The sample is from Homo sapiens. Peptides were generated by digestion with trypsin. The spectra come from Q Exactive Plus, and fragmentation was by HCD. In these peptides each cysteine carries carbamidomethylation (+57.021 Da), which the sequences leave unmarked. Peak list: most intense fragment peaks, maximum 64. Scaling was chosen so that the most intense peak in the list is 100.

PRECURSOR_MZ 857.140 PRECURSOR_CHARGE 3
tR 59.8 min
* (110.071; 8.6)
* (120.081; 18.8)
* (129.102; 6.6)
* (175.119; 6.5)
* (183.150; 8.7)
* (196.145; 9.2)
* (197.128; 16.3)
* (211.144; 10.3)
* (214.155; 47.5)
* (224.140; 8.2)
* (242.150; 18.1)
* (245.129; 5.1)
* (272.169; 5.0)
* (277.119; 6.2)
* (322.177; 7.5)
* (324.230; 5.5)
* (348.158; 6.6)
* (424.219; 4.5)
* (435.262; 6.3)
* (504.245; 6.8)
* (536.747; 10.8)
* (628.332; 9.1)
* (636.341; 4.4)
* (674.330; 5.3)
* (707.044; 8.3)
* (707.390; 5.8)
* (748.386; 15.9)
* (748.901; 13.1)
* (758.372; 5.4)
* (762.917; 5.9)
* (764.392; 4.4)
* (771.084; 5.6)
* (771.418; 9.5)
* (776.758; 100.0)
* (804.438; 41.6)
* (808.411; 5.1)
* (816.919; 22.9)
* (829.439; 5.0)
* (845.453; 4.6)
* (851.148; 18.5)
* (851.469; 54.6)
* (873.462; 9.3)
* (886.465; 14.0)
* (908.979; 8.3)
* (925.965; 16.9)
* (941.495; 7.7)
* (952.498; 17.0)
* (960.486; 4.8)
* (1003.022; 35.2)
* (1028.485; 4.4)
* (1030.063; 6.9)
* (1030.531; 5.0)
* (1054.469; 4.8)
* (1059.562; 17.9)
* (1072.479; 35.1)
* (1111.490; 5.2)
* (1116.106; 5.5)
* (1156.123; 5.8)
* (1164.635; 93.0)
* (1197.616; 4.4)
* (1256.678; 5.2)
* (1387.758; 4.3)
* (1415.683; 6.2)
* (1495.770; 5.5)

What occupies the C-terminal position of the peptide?
R = arginine.

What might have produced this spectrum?
* QLPLLTSALHGLQQQHPAFSGVAR	0.99

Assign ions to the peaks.
175.12 [y1], 636.34 [y6], 707.39 [y7], 804.44 [y8], 941.50 [y9], 1197.62 [y11], 1495.77 [y14], 748.39 [y14++], 816.92 [y15++], 873.46 [y16++], 908.98 [y17++], 952.50 [y18++], 1003.02 [y19++], 1059.56 [y20++], 1116.11 [y21++], 1164.64 [y22++], 776.76 [y22+++], 242.15 [b2], 808.41 [y15-NH3++], 1156.12 [y22-NH3++], 224.14 [b2-H2O], 322.18 [b3-NH3], 435.26 [b4-NH3], 214.16 [a2], 851.47 [prec-NH3+++], 183.15 [int(LP-CO)], 211.14 [int(LP)], 324.23 [int(LPL)], 110.07 [immonium H], 120.08 [immonium F]